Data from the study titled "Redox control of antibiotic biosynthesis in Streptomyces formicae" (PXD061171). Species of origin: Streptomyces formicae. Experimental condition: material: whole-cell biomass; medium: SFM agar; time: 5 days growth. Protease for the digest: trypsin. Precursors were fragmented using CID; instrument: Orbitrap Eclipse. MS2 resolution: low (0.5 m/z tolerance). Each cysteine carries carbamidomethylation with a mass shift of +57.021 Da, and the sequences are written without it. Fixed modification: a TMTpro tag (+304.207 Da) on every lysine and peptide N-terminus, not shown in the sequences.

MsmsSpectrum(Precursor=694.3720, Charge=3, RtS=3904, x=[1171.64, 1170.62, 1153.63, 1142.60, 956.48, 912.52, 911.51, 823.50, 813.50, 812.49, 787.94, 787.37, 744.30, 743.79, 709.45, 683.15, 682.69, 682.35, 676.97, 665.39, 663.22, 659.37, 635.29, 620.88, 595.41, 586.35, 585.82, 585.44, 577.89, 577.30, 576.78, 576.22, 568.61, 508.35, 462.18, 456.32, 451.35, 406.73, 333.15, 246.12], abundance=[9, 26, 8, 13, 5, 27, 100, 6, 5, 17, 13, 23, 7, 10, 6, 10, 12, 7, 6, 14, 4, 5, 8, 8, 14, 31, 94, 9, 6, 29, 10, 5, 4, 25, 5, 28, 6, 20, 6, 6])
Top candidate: NM[Oxidation]VFVPSYNNSGK - 0.99
Mods: oxidation on M2
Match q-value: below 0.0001
Protein match: Putative secreted protein (KY5_5925c, A0A291QHM0)
Species: Streptomyces formicae
Ion assignments: 406.73: b4^2, 451.35: y1, 456.32: b5^2, 508.35: y2, 576.78: y8-18^2, 585.82: y8^2, 595.41: y3, 620.88: b8-18^2, 635.29: y9^2, 665.39: b3, 709.45: y4, 743.79: b10^2, 787.37: b11^2, 812.49: b4, 813.50: b4 isotope, 823.50: y5, 911.51: b5, 912.52: b5 isotope, 1153.63: y8-17, 1170.62: y8, 1171.64: y8 isotope